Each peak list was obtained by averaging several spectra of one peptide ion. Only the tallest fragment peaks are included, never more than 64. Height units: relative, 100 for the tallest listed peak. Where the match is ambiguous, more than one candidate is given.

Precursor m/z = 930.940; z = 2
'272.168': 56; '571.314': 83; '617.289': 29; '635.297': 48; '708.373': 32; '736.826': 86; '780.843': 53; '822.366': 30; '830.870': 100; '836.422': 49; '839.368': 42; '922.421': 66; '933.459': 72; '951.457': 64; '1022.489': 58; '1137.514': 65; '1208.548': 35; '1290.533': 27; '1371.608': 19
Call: SITSTYADADQHGLEPR
Match probability: 99%
Elemental formula: C78H121N23O30
Labelled peaks: y15 2+ (830.87), y13 2+ (736.83), y5 (571.31), precursor-NH3 2+ (922.42), y10 (1137.51), y8 (951.46), y9 (1022.49), y2 (272.17), y7 (836.42), b6-H2O (635.30), b8 (839.37), y11 (1208.55), y6 (708.37), y15-NH3 2+ (822.37), b12 (1290.53), y12 (1371.61)

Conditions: Sample source (organism): Zea mays. Fragmentation used: CID.